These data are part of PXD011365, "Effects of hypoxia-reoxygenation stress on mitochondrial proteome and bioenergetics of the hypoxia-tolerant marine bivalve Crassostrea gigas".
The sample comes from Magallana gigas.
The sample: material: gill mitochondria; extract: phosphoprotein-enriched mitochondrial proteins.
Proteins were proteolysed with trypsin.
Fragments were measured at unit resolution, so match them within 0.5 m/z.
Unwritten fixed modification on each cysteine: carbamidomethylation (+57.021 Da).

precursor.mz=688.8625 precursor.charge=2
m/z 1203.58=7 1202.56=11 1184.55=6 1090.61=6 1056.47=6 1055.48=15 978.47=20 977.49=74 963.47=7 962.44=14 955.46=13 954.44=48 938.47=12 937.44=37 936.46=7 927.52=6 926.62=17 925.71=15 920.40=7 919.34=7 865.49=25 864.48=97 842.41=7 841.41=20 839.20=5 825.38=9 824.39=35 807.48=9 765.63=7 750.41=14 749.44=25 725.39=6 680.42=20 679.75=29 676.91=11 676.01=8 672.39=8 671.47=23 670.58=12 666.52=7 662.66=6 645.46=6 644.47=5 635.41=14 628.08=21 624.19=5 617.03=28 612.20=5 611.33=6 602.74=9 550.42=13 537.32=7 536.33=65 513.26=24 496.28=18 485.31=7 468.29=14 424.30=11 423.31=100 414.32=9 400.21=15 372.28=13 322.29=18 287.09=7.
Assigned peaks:
m/z 287.09: b3
m/z 322.29: y2
m/z 372.28: a4
m/z 400.21: b4
m/z 423.31: y3
m/z 424.30: y3 isotope
m/z 485.31: a5
m/z 496.28: b5-NH3
m/z 513.26: b5
m/z 536.33: y4
m/z 537.32: y4 isotope
m/z 611.33: b6-NH3
m/z 635.41: y5
m/z 679.75: precursor-H2O++
m/z 725.39: b7-NH3
m/z 749.44: y6
m/z 750.41: y6 isotope
m/z 824.39: b8-NH3
m/z 825.38: b8-NH3 isotope
m/z 841.41: b8
m/z 842.41: b8 isotope
m/z 864.48: y7
m/z 865.49: y7 isotope
m/z 936.46: b9-H2O
m/z 937.44: b9-NH3
m/z 938.47: b9-NH3 isotope
m/z 954.44: b9
m/z 955.46: b9 isotope
m/z 977.49: y8
m/z 978.47: y8 isotope
m/z 1055.48: b10
m/z 1056.47: b10 isotope
m/z 1090.61: y9
m/z 1184.55: b11-H2O
m/z 1202.56: b11
m/z 1203.58: b11 isotope
Likeliest peptide: GDNLLDNVITFR
P(correct): 0.99
Other contenders: nothing close
PTMs: none
Matched intensity: 73%
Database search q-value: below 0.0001